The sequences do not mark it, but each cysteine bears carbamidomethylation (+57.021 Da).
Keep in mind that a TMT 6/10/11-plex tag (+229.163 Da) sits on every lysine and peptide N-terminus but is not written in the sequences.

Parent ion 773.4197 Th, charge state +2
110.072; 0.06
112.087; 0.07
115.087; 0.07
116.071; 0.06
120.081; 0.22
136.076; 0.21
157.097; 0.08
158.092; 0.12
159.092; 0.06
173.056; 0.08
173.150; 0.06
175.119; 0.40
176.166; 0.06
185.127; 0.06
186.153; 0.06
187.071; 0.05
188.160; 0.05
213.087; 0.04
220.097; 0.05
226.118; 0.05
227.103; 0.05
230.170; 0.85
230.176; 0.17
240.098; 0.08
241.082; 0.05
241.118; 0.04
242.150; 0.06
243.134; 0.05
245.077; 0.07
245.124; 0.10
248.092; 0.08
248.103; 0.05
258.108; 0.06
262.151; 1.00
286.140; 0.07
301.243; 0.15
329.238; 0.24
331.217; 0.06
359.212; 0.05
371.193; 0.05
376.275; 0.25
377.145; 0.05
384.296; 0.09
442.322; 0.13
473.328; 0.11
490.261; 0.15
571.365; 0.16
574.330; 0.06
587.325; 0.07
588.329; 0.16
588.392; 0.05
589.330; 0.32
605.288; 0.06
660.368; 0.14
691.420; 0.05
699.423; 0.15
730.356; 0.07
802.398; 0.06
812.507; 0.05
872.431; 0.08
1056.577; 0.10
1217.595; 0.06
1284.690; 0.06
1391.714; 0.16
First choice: VLEQLEDLDSR (almost certain, 99%)
Chemical formula: C63[13C]4H113N16[15N]O24
Calculated monoisotopic mass: 1544.8249 Da
Share of listed intensity explained: 50%
Protein match: DNA (cytosine-5)-methyltransferase 1 (DNMT1, P26358)
Location: 910-920
Organism: Homo sapiens
Fragment ions: {"112.087": "Imm-R-NH3", "158.092": "y1-NH3+", "175.119": "y1+", "230.170": "tag ion", "245.124": "y2-NH3+", "262.151": "y2+", "301.243": "a1+", "329.238": "b1+", "371.193": "internal LEQ", "442.322": "b2+", "490.261": "y4+", "571.365": "b3+", "605.288": "y5+", "699.423": "b4+", "812.507": "b5+", "1056.577": "b7+", "1217.595": "y10+", "1284.690": "b9+"}

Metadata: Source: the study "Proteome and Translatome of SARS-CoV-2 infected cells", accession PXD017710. Taxon: Homo sapiens. Sample conditions: run type: fraction series; material: cells; fraction: 1. Proteins were cut into peptides with trypsin. The peptide ions were fragmented by HCD; the mass spectrometer was Q Exactive HF.